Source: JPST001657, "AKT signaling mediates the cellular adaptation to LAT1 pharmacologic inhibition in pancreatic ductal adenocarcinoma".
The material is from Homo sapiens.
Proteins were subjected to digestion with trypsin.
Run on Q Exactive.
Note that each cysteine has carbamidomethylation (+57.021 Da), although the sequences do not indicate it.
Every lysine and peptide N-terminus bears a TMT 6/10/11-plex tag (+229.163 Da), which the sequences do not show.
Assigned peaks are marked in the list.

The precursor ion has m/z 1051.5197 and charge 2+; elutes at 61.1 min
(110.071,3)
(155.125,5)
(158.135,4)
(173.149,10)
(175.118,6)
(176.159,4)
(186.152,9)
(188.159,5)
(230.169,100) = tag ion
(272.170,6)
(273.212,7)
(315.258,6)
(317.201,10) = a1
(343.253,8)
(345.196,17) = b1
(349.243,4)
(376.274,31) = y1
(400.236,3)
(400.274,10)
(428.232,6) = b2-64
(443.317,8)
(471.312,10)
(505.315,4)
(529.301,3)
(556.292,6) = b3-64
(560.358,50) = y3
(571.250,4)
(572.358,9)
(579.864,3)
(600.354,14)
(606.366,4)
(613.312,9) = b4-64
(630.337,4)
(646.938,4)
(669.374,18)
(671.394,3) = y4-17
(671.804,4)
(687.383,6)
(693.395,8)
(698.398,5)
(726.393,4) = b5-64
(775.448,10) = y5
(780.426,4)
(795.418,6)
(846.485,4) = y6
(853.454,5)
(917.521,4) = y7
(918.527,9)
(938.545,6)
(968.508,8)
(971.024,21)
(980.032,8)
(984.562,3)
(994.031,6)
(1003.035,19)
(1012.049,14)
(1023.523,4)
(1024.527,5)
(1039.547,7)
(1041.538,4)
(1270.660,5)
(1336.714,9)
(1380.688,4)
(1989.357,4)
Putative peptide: DM[Oxidation]QGLS[Phospho]LDAASQPSK (0.90)
Error: +3.8 ppm
Backbone bonds with an ion: 6 of 14
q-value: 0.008
From protein: Multivesicular body subunit 12A (MVB12A, Q96EY5)
Protein's organism: Homo sapiens
Order not fixed by the main ion series: M2-D8, S11-Q12, P13-S14